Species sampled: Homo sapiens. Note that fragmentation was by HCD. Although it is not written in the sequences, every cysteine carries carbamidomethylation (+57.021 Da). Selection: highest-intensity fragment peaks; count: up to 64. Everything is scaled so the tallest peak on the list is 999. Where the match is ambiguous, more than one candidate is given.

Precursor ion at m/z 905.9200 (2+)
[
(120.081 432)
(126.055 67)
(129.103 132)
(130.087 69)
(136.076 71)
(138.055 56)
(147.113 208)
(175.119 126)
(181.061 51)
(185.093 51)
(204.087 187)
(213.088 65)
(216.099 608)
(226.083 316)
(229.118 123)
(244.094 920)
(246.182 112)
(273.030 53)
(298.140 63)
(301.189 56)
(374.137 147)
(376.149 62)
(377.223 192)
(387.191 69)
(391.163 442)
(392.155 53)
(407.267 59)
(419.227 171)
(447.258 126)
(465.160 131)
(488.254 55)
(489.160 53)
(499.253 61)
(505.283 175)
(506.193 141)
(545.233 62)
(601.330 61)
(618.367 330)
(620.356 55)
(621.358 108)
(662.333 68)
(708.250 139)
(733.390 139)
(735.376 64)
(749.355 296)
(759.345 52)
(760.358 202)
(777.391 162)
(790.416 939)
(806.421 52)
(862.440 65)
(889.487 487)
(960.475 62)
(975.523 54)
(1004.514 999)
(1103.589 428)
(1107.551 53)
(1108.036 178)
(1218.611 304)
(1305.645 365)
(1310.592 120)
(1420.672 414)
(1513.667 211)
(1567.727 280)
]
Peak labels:
m/z 147.113: y1 +K
m/z 246.182: y2 +V
m/z 377.223: y3 +M
m/z 505.283: y4 +Q
m/z 618.367: y5 +L
m/z 733.390: y6 +D
m/z 790.416: y7 +G
m/z 889.487: y8 +V
m/z 1004.514: y9 +D
m/z 1103.589: y10 +V
m/z 1218.611: y11 +D
m/z 1305.645: y12 +S
m/z 1420.672: y13 +D
m/z 1567.727: y14 +F
m/z 244.094: b2 +NE
m/z 391.163: b3 +F
m/z 506.193: b4 +D
m/z 708.250: b6 +SD
m/z 129.103: y1-H2O
m/z 130.087: y1-NH3
m/z 488.254: y4-NH3
m/z 226.083: b2-H2O
m/z 374.137: b3-NH3
m/z 489.160: b4-NH3
m/z 216.099: a2
m/z 229.118: int(DL)
m/z 120.081: imm. F
Matches: {"NEFDSDVDVGDLQMVK": "very strong, 99%"}
Modifications: none
Molecular formula: C76H119N19O30S
Monoisotopic mass: 1809.8091 Da
Matched intensity: 72%
Bonds covered: 14 of 15
Species: Homo sapiens
Observed mass: 1809.825 Da